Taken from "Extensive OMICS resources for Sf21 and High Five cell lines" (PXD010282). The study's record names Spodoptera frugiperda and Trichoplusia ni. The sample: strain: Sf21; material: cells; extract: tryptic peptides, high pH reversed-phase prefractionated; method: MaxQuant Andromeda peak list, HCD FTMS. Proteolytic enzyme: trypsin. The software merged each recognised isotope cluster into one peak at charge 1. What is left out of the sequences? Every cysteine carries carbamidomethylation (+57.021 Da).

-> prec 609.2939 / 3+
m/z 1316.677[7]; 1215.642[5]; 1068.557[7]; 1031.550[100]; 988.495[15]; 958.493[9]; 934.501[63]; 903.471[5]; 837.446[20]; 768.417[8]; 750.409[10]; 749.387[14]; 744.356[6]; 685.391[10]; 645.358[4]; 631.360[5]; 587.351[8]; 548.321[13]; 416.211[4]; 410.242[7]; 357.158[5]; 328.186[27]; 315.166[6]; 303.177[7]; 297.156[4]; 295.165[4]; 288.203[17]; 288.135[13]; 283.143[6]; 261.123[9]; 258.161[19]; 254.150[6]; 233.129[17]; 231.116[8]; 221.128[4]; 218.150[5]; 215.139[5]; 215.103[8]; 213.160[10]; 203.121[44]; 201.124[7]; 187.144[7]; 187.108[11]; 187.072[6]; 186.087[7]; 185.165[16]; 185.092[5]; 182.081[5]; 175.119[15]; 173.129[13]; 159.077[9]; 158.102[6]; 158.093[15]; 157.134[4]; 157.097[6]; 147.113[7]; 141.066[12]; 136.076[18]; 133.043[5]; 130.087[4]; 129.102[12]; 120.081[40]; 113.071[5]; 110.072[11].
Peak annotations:
m/z 175.119: y(1)+ +R
m/z 288.203: y(2)+ +L
m/z 548.321: y(4)+ +PY
m/z 186.087: b(2)+ +NA
m/z 283.143: b(3)+ +P
m/z 631.360: y(5)-CH4SO+
m/z 768.417: y(6)-CH4SO+
m/z 1068.557: y(9)-CH4SO+
m/z 1316.677: y(11)-CH4SO+
m/z 158.093: a(2)+
m/z 110.072: imm H
m/z 120.081: imm F
m/z 136.076: imm Y
ID: NAPYTFTQAHM[Oxidation]PYLR (confidence 0.90)
Modifications: oxidation on M11
Error: -1.0 ppm
Explained intensity: 21%
Cleavages seen: 5 of 14
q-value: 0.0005